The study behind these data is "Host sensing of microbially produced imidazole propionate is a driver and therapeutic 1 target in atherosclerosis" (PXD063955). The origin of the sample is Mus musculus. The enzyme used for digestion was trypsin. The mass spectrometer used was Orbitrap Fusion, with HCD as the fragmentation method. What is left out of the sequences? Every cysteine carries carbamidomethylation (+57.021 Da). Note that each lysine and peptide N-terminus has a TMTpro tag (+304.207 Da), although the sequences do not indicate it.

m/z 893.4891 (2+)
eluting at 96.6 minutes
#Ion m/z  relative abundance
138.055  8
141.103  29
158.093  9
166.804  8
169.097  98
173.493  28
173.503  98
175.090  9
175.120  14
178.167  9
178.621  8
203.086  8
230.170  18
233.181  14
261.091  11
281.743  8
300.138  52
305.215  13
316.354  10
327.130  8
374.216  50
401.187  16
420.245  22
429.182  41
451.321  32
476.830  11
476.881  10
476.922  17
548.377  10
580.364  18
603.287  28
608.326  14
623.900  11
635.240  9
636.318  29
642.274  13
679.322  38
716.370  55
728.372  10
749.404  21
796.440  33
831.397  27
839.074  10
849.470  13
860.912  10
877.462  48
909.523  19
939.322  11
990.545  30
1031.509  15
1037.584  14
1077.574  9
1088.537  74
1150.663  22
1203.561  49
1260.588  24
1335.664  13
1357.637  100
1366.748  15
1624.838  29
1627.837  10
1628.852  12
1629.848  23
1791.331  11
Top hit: DSELQLSEEK
Probability correct: 0.99
Also possible: nothing close
Mods: only the fixed ones | Molecular formula: C64[13C]14H130N14[15N]4O28 | Error: -0.9 ppm | Explained intensity: 24% | Backbone bonds with an ion: 8 of 9 | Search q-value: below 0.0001 | From protein: Serine/threonine-protein phosphatase 4 regulatory subunit 2 (Ppp4r2, Q0VGB7) | Location: 201-210 | Residues whose order the peaks leave open: S2-E3
Matched peaks: {"305.215": "tag ion", "420.245": "b1", "451.321": "y1", "580.364": "y2", "608.326": "a3", "636.318": "b3", "749.404": "b4", "796.440": "y4", "849.470": "a5", "877.462": "b5", "909.523": "y5", "990.545": "b6", "1037.584": "y6", "1077.574": "b7", "1150.663": "y7", "1335.664": "b9", "1366.748": "y9"}